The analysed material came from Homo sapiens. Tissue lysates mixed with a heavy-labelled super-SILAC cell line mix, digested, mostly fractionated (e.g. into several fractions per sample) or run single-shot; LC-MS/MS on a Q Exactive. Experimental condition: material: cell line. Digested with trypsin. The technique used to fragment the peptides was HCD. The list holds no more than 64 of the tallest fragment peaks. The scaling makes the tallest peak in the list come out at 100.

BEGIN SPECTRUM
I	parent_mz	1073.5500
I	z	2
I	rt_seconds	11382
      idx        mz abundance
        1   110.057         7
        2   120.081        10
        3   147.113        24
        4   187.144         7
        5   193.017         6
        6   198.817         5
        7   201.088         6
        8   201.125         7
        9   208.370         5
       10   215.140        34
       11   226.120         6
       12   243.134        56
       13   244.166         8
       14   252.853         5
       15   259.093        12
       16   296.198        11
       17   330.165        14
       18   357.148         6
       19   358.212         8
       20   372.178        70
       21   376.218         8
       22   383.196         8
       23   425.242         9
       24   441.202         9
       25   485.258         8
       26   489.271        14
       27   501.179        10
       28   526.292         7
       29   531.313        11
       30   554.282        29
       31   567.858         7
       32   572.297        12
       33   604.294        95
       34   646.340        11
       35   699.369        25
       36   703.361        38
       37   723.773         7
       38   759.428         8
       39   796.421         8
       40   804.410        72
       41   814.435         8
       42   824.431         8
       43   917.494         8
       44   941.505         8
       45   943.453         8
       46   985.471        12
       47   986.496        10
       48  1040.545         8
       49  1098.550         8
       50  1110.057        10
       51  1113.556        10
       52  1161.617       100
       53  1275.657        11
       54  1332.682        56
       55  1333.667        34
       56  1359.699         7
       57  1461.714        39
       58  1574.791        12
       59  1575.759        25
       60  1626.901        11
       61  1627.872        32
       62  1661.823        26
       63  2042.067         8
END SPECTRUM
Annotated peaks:
  147.113 y1
  489.271 y4
  604.294 y5
  703.361 y6
  804.410 y7
  917.494 y8
  1161.617 y10
  1275.657 y11
  1332.682 y12
  1461.714 y13
  1574.791 y14
  1661.823 y15
  243.134 b2
  372.178 b3
  485.258 b4
  572.297 b5
  814.435 b7
  985.471 b9
  554.282 b5-H2O
  796.421 b7-H2O
  215.140 a2
  201.125 int(LS)
  259.093 int(EE)
  330.165 int(ELS)
  358.212 int(PFL)
  120.081 Imm-F
What it could be:
- LEELSLEGNPFLTVN[Deamidated]DNLK: 0.98
Elemental formula: C95H152N22O34
Monoisotopic mass: 2145.0841 Da
Taxon: Homo sapiens
Residues the ladder does not order: L1-E2, P10-F11, D16-L18